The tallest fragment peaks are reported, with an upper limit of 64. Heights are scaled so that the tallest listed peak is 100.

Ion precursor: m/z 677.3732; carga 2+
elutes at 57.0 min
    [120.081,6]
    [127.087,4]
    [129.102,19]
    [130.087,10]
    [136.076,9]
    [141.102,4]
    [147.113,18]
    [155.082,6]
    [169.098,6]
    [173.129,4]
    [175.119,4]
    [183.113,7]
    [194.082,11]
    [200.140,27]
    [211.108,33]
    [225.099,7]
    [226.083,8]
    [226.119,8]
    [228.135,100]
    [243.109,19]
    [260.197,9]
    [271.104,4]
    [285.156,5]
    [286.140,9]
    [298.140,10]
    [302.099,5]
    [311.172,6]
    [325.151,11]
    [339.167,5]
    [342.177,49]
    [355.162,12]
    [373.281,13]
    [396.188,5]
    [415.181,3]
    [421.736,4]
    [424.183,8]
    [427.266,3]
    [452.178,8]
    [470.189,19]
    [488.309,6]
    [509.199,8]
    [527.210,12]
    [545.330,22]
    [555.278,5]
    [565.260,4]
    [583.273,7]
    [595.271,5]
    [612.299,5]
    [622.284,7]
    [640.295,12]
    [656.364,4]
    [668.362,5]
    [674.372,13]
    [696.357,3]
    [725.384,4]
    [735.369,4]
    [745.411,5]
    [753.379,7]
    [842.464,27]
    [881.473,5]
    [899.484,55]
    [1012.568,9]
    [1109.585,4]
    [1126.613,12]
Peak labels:
147.113,y1 +K
260.197,y2 +L
373.281,y3 +L
488.309,y4 +D
545.330,y5 +G
674.372,y6 +E
745.411,y7 +A
842.464,y8 +P
421.736,y8(2+)
899.484,y9 +G
1012.568,y10 +I
1126.613,y11 +N
228.135,b2 +VQ
342.177,b3 +N
129.102,y1-18
130.087,y1-17
656.364,y6-18
881.473,y9-18
1109.585,y11-17
211.108,b2-17
325.151,b3-17
200.140,a2
668.362,precursor-18(2+)
127.087,internal GP-28
141.102,internal PA-28
155.082,internal GP
169.098,internal PA
226.119,internal GPA
243.109,internal QN
285.156,internal NIG
286.140,internal GDL
298.140,internal PAE
302.099,internal EGD
355.162,internal GPAE
415.181,internal EGDL
470.189,internal PAEGD
583.273,internal PAEGDL
Ranked matches: {"VQNIGPAEGDLLK": "99%"}
Formula: C59H100N16O20
Calculated monoisotopic mass: 1352.7300 Da
Precursor mass error: +1.4 ppm
Matched intensity: 77%
Bonds covered: 11 of 12
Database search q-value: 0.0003
Taxon: Treponema denticola

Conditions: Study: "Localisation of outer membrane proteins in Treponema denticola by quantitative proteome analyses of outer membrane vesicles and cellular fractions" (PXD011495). Sampled organism(s): Treponema denticola ATCC 35405. The sample: strain: ATCC 35405. The digest was prepared with trypsin. Acquisition details: instrument Q Exactive, fragmentation HCD.